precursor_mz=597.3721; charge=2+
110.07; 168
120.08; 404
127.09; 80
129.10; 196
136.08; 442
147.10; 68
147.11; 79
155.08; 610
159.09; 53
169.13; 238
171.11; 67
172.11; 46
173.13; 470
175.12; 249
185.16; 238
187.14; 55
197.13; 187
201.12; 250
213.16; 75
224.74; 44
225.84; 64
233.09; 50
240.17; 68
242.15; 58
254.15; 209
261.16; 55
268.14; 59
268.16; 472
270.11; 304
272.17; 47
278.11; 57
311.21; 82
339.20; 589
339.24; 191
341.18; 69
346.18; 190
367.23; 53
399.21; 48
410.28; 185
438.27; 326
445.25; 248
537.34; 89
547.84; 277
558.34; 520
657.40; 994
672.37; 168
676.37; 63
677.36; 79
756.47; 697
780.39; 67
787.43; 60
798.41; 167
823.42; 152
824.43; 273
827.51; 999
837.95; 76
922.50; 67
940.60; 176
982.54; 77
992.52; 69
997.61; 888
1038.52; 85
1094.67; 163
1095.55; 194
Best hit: VPGLAVVIVGNR
Confidence in the match: almost certain, 99%
Could also be: none close
Formula: C54H96N16O14 | Monoisotopic mass: 1192.7292 Da | Error: +0.4 ppm | Bonds covered: 10 of 11 | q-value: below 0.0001 | Source protein: Uncharacterized protein (LOC101249506, A0A3Q7IL22) | Observed mass: 1192.730 Da | Stretches of unproven order: G10-N11
Identified fragments:
PG-CO internal	127.09
PG internal	155.08
a2	169.13
GL internal	171.11
y1	175.12
VI-CO internal	185.16
b2	197.13
VI internal	213.16
GLA internal	242.15
b3	254.15
PGL internal	268.16
PGLA internal	339.20
a4	339.24
y3	346.18
b4	367.23
a5	410.28
b5	438.27
y4	445.25
b6	537.34
y11++	547.84
y5	558.34
y6	657.40
y7	756.47
y8	827.51
y9	940.60
y10	997.61
y11	1094.67

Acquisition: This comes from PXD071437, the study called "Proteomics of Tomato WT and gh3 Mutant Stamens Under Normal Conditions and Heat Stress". Derived from Solanum lycopersicum. Sample details: strain: Micro-Tom; material: stamens from 10 mm floral buds. The digest was prepared with trypsin. Acquisition was done on Q Exactive.